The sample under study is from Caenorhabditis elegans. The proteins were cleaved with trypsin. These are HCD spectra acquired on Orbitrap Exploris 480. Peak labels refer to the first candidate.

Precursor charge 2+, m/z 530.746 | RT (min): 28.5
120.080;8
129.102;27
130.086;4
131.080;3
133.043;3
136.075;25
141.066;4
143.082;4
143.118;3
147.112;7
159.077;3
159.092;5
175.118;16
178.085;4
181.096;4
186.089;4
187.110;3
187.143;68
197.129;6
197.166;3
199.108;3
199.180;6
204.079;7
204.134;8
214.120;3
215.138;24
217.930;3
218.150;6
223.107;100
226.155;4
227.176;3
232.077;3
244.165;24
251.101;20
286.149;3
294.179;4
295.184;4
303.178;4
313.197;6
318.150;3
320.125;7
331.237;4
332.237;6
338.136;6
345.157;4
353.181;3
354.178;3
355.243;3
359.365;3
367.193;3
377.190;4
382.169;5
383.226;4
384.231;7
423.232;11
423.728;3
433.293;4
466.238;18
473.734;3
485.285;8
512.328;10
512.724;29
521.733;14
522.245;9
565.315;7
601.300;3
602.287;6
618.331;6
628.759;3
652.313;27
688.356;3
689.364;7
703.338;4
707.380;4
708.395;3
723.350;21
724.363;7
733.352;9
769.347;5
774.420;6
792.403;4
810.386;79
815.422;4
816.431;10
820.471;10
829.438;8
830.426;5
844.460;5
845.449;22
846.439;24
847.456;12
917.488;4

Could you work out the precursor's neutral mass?
That works out to 1059.477 Da: (m/z − 1.00728) × 2.

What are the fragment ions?
175.118 y1 +R; 303.178 y2 +Q; 466.238 y3 +Y; 652.313 y4 +W; 723.350 y5 +A; 810.386 y6 +S; 251.101 b2 +SY; 338.136 b3 +S; 286.149 y2-NH3; 318.150 y4-NH3++; 320.125 b3-H2O; 223.107 a2; 521.733 prec-H2O++; 136.075 imm. Y; 159.092 imm. W

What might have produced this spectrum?
* SYSAWYQR (confidence 99%)